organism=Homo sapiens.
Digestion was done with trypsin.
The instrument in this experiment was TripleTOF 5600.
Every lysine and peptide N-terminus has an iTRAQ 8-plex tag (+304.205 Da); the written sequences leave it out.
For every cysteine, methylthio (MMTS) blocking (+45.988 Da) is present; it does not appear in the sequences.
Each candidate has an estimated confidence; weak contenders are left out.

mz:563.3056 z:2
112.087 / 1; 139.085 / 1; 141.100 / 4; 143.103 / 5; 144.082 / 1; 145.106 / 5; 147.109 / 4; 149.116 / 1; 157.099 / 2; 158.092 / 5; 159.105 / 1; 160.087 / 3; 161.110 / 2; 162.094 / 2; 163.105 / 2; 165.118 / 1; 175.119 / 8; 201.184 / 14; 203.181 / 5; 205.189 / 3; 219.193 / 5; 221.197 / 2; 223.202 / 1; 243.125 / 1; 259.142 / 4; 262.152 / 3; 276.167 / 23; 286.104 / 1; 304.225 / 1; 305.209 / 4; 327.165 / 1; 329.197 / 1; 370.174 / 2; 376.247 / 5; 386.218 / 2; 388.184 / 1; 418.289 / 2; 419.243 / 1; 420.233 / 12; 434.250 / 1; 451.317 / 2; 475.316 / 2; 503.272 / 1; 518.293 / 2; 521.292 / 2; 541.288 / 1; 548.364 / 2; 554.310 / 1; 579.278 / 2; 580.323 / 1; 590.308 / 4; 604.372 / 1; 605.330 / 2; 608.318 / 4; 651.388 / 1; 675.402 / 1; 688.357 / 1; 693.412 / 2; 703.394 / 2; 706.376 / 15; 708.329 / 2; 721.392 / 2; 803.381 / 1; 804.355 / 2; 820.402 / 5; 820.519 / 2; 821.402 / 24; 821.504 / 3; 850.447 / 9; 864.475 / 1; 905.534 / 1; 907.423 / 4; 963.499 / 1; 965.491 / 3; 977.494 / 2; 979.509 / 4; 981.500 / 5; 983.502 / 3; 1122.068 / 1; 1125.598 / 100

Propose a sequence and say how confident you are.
{"DTSLETR": 0.99}

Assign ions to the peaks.
112.087  imm R-NH3
158.092  y1-NH3
175.119  y1
259.142  y2-NH3
276.167  y2
388.184  y3-NH3
420.233  b1
503.272  b2-H2O
518.293  y4
521.292  b2
554.310  parent-H2O++
580.323  a3
590.308  b3-H2O
605.330  y5
608.318  b3
688.357  y6-H2O
693.412  a4
703.394  b4-H2O
706.376  y6
721.392  b4
850.447  b5